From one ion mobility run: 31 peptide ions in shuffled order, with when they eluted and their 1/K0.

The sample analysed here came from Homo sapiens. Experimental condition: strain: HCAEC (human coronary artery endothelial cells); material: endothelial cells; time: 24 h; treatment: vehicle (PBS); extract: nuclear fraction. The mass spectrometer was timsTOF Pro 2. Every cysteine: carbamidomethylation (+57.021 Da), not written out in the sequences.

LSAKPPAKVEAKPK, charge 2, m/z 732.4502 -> 1/K0 1.095, RT 7.8 min
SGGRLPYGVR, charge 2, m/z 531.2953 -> 1/K0 0.903, RT 11.0 min
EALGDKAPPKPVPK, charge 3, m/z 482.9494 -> 1/K0 0.832, RT 9.7 min
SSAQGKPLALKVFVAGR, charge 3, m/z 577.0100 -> 1/K0 0.876, RT 23.2 min
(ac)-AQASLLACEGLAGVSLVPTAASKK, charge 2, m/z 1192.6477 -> 1/K0 1.335, RT 47.8 min
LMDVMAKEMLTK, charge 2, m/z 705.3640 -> 1/K0 1.014, RT 29.2 min
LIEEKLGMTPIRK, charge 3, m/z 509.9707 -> 1/K0 0.807, RT 19.2 min
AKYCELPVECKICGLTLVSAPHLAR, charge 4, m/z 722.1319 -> 1/K0 0.968, RT 37.1 min
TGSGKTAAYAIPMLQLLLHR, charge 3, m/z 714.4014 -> 1/K0 0.994, RT 46.7 min
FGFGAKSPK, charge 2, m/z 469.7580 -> 1/K0 0.827, RT 10.9 min
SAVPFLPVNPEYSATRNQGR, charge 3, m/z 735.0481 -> 1/K0 0.966, RT 34.2 min
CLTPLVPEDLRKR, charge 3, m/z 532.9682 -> 1/K0 0.780, RT 22.4 min
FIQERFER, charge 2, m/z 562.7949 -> 1/K0 0.906, RT 13.3 min
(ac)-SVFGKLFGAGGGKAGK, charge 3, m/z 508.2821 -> 1/K0 0.821, RT 35.6 min
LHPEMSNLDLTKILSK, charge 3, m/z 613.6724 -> 1/K0 0.883, RT 37.1 min
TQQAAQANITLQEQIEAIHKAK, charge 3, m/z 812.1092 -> 1/K0 1.015, RT 24.8 min
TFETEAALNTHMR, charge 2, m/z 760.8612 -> 1/K0 1.060, RT 19.2 min
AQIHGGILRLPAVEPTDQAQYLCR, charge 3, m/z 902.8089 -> 1/K0 1.007, RT 35.4 min
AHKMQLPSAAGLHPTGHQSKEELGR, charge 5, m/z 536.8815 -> 1/K0 0.873, RT 13.5 min
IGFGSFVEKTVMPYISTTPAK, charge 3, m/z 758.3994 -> 1/K0 0.893, RT 46.5 min
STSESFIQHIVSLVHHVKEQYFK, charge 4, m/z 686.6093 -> 1/K0 0.866, RT 48.8 min
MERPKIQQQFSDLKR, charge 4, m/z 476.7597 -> 1/K0 0.766, RT 15.0 min
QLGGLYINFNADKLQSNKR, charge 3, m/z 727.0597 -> 1/K0 1.002, RT 30.4 min
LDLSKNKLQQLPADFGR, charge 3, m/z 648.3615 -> 1/K0 0.905, RT 29.5 min
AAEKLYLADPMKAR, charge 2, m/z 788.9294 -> 1/K0 1.085, RT 19.2 min
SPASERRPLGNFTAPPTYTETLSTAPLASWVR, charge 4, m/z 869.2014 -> 1/K0 0.876, RT 44.1 min
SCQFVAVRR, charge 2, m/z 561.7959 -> 1/K0 0.893, RT 10.3 min
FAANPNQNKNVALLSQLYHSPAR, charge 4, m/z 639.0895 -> 1/K0 0.938, RT 30.1 min
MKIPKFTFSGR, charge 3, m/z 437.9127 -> 1/K0 0.784, RT 24.0 min
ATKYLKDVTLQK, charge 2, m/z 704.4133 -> 1/K0 1.020, RT 12.6 min
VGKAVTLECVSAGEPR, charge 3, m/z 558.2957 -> 1/K0 0.840, RT 17.3 min